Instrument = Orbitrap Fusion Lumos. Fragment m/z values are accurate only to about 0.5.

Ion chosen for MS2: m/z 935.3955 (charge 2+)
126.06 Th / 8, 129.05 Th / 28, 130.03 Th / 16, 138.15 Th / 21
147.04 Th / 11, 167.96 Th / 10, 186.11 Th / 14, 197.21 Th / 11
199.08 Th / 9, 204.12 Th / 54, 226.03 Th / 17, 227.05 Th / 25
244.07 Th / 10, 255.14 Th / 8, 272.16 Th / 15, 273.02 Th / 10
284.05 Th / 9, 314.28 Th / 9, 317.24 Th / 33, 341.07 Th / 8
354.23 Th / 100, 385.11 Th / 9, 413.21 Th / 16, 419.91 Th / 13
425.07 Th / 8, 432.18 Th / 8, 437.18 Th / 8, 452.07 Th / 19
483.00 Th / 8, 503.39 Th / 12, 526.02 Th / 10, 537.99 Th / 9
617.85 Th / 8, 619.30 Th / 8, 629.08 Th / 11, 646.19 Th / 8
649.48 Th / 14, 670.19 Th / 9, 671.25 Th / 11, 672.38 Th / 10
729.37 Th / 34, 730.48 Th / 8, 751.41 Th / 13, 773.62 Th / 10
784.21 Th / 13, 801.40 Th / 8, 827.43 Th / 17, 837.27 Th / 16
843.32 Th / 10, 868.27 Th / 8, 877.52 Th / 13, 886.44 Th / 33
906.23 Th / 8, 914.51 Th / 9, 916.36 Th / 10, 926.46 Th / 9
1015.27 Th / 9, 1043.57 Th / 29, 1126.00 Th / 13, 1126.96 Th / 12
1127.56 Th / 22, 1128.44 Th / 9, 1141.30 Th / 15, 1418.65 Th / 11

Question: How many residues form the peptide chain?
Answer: 18 residues in total.

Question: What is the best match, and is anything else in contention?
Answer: GRGT[+79.9663]PSSSDSEPEGELGK
Assignment confidence: 99%
Lower-ranked matches: nothing close

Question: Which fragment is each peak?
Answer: 147.04 y(1), 204.12 y(2), 317.24 y(3), 503.39 y(5), 729.37 y(7), 617.85 y(12)++, 1418.65 y(14), 452.07 b(4), 1141.30 b(11), 129.05 y(1)-H2O, 751.41 y(15)-H3PO4++, 197.21 b(2)-NH3, 354.23 b(4)-H3PO4, 619.30 b(6)-NH3, 827.43 b(9)-H3PO4, 186.11 a(2) or y(2)-H2O, 886.44 p-H3PO4++, 926.46 p-H2O++, 730.48 y(7) M+1

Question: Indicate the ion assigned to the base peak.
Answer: Assignment for m/z 354.23: b(4)-H3PO4, i.e. the first 4 residues (GRGT), charge 1+ after loss of phosphoric acid.